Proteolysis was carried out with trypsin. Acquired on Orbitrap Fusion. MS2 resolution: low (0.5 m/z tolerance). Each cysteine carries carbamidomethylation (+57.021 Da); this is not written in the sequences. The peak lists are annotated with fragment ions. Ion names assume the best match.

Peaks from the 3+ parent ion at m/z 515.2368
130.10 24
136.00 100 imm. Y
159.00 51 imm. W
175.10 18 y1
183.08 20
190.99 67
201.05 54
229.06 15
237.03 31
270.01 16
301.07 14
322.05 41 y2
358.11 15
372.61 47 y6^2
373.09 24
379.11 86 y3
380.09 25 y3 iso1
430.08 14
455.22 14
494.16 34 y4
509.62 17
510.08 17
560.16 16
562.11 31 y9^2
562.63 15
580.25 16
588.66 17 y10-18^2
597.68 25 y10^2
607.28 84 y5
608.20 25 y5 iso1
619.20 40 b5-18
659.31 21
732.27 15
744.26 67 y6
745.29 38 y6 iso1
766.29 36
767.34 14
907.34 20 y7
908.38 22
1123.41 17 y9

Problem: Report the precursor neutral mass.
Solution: Result 1542.689 Da; calc: (m/z − 1.00728) × 3.

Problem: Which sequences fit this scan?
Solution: {"YWASEYHIDGFR": "almost certain"}

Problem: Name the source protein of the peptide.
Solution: Glycogen debranching enzyme GlgX (Tery_5016, Q10UZ6), residues 338 to 349.